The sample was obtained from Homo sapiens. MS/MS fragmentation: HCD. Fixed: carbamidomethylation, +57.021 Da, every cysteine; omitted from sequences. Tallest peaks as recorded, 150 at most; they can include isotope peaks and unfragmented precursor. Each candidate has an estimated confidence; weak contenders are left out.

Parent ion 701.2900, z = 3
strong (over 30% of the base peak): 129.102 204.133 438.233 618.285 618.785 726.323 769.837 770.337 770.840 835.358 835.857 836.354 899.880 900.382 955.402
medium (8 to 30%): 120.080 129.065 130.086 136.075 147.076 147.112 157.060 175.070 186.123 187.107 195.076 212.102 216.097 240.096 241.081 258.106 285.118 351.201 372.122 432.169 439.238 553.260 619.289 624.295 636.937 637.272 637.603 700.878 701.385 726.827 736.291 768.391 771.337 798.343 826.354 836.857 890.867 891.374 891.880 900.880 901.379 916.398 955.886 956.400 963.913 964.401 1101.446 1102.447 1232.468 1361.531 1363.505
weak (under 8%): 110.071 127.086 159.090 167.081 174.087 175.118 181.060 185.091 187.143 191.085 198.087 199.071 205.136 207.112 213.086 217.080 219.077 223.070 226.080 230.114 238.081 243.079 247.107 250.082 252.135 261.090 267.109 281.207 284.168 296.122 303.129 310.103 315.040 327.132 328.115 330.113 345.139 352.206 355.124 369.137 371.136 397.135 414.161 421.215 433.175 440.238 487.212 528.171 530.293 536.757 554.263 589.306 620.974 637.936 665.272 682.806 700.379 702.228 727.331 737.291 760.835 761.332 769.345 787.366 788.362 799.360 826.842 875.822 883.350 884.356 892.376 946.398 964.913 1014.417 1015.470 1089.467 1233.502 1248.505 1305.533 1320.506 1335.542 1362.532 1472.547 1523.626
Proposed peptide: SSQEMSSEYREYADSFGK selected as M+1 (probable, 90%)
Mods: none | Bond coverage: 16 of 17 | From protein: Ethanolamine-phosphate cytidylyltransferase (PCYT2, Q99447) | Residues: 162-179 | Measured neutral mass: 2100.848 Da (M+1 peak)
Interpreted peaks:
438.233 → y4
769.837 → y13++
835.358 → y14++
770.337 → y13++ iso1
204.133 → y2
129.102 → y1-H2O
900.382 → y15++ iso1
899.880 → y15++
770.840 → y13++ iso2
618.285 → y10++
835.857 → y14++ iso1
836.354 → y14++ iso2
955.402 → y16-NH3++
726.323 → y12++
618.785 → y10++ iso1
147.076 → a2
351.201 → y3
900.880 → y15++ iso2
258.106 → internal-QE
186.123 → y2-H2O
439.238 → y4 iso1
120.080 → immonium F
624.295 → y6
175.070 → b2
432.169 → b4
147.112 → y1
136.075 → immonium Y
726.827 → y12++ iso1
285.118 → b3-H2O
891.880 → y15-H2O++ iso2
890.867 → y15-H2O++
216.097 → internal-SQ
836.857 → y14++ iso3
130.086 → y1-NH3
240.096 → internal-QE-H2O
553.260 → y5
891.374 → y15-H2O++ iso1
771.337 → y13++ iso3
901.379 → y15++ iso3
826.354 → y14-H2O++
157.060 → b2-H2O
963.913 → y16++
619.289 → y10++ iso2
916.398 → y8
187.107 → y2-NH3
727.331 → y12++ iso2
787.366 → y7
826.842 → y14-NH3++
892.376 → y15-H2O++ iso3
230.114 → internal-QE-CO
414.161 → b4-H2O
554.263 → y5 iso1
682.806 → y11++
303.129 → b3
760.835 → y13-H2O++
345.139 → internal-SQE
761.332 → y13-H2O++ iso1
769.345 → y7-H2O
199.071 → internal-SE-H2O
536.757 → y9++
217.080 → internal-SE
440.238 → y4 iso2
433.175 → b4 iso1
205.136 → y2 iso1
219.077 → internal-MS
352.206 → y3 iso1
198.087 → internal-SQ-H2O
243.079 → internal-EM-H2O
261.090 → internal-EM
191.085 → internal-MS-CO